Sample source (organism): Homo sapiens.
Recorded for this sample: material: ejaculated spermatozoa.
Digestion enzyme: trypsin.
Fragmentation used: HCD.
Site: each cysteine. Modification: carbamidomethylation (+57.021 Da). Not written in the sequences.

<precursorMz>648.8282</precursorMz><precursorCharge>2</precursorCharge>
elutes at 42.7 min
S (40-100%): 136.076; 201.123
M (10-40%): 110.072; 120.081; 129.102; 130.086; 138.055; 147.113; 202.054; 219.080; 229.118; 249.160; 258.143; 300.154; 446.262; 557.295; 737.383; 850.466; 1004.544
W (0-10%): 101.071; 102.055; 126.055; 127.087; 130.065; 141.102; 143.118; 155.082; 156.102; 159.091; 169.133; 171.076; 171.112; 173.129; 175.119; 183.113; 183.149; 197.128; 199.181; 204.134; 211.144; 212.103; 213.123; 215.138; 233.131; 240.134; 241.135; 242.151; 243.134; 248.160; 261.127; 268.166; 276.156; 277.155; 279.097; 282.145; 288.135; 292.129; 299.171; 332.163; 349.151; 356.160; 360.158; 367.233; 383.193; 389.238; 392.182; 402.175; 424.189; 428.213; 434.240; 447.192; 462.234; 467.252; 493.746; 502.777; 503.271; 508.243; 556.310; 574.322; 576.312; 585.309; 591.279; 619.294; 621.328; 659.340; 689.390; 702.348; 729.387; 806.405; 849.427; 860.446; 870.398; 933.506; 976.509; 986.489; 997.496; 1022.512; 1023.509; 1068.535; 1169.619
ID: DIAM(ox)LYQGLEK (prob. 0.99)
Elemental formula: C57H93N13O19S; Precursor mass error: -1.0 ppm; Explained intensity: 68%; Precursor neutral mass: 1295.642 Da; Order taken from the database: D1-I2
Ion assignments:
  101.071 imm(Q)
  102.055 imm(E)
  129.102 y1-H2O
  130.086 y1-NH3
  136.076 imm(Y)
  143.118 internal GL-CO
  147.113 y1
  171.112 internal GL
  201.123 a2
  215.138 internal LE-CO
  219.080 internal AM(ox)
  229.118 b2
  233.131 internal M(ox)L-CO
  243.134 internal LE
  249.160 internal LY-CO
  258.143 y2-H2O
  261.127 internal M(ox)L
  276.156 y2
  277.155 internal LY
  282.145 b3-H2O
  292.129 internal YQ
  299.171 internal QGL
  300.154 b3
  332.163 internal IAM(ox)
  349.151 internal YQG
  383.193 b4-CH4SO
  389.238 y3
  424.189 internal M(ox)LY
  428.213 internal QGLE
  446.262 y4
  447.192 b4
  462.234 internal LYQG
  556.310 y5-H2O
  557.295 y5-NH3
  574.322 y5
  659.340 b6-CH4SO
  737.383 y6
  850.466 y7
  933.506 y8-CH4SO
  997.496 y8
  1004.544 y9-CH4SO
  1068.535 y9